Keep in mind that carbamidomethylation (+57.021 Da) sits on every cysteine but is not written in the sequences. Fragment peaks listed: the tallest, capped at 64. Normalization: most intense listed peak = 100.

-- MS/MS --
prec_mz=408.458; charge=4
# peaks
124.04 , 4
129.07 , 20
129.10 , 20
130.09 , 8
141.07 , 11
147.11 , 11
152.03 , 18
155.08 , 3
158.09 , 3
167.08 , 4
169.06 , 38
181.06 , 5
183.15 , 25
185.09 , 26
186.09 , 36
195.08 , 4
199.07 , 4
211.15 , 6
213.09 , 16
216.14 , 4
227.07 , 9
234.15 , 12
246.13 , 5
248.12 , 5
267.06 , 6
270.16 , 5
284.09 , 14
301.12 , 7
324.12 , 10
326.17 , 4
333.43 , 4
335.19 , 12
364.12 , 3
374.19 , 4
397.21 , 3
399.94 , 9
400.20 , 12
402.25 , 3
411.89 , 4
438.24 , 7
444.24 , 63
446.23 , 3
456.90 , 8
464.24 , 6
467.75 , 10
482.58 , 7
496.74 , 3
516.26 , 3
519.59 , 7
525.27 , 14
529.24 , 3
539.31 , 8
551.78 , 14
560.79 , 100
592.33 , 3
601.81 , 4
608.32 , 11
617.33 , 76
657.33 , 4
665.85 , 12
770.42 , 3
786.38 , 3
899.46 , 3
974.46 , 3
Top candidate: GQDPLADRGEKETSK
Chance of being right: 0.99
Next best: n/a
Molecular formula: C66H111N21O27 | Monoisotopic mass: 1629.7958 Da | Intensity explained: 77% | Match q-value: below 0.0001 | Protein: Major vault protein (MVP, Q3SYU9) | Protein positions: 430-444 | Neutral mass: 1629.803 Da
Fragment assignments:
129.10	y1-H2O
130.09	y1-NH3
147.11	y1
158.09	a2
169.06	b2-NH3
183.15	internal-PL-CO
185.09	internal-DP-CO
186.09	b2
211.15	internal-PL
213.09	internal-DP
216.14	y2-H2O
234.15	y2
284.09	b3-NH3
301.12	b3
326.17	internal-DPL
333.43	y12^4
335.19	y3
374.19	y10^3
397.21	internal-DPLA
400.20	internal-ADRG
411.89	y11^3
444.24	y12^3
446.23	y4-H2O
464.24	y4
467.75	y8^2
482.58	y13^3
516.26	y9-H2O^2
525.27	y9^2
551.78	y10-H2O^2
560.79	y10^2
592.33	y5
608.32	y11-H2O^2
617.33	y11^2
665.85	y12^2

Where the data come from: The sample was taken from Bos taurus. Sample conditions: material: in vitro matured oocytes (pool of 200). Enzymatic digestion was performed using trypsin. Acquired on Q Exactive.